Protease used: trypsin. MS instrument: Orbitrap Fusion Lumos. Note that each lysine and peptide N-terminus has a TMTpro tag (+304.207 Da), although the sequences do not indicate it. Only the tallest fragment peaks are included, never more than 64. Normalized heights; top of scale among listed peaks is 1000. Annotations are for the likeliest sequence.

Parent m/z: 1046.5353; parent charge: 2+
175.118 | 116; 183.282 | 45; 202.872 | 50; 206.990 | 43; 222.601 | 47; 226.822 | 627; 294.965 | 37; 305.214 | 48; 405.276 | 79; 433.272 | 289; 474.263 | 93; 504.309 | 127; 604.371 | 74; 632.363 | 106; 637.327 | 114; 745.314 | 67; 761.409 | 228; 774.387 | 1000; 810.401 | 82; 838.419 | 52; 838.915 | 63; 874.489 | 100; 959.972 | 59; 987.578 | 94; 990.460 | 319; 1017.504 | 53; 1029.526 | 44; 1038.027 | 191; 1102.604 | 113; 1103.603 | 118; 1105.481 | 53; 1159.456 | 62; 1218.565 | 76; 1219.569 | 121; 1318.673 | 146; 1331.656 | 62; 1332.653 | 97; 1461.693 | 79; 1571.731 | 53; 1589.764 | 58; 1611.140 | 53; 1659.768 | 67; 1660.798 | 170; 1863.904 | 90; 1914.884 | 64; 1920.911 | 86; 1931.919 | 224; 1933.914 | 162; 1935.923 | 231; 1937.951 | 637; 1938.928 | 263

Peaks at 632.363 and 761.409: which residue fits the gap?
The step is 129.046; glutamate (E) has residue mass 129.043 and matches it.

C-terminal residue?
Arginine, written R.

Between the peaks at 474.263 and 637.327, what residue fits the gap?
Delta = 163.064; match: tyrosine (Y) (residue mass 163.063).

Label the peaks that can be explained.
y(1): 175.118
y(4): 474.263
y(5): 637.327
y(6): 774.387
y(8): 990.460
y(9): 1105.481
y(10): 1218.565
y(11): 1331.656
y(14): 1659.768
b(1): 433.272
b(2): 504.309
b(3): 632.363
b(4): 761.409
b(5): 874.489
b(6): 987.578
b(7): 1102.604
b(9): 1318.673
b(12)++: 838.419
y(13)-NH3: 1571.731
a(1): 405.276
a(3): 604.371
precursor-NH3++: 1038.027
intact tag: 305.214
b(12)++ iso1: 838.915
b(7) iso1: 1103.603
y(11) iso1: 1332.653

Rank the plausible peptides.
QAQEILDTDHYGLER
Estimated probability: 99%

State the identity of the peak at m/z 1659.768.
m/z 1659.768 represents y(14), namely the last 14 residues (AQEILDTDHYGLER), charge 1+.

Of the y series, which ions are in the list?
y1, y4, y5, y6, y8, y9, y10, y11 and y14.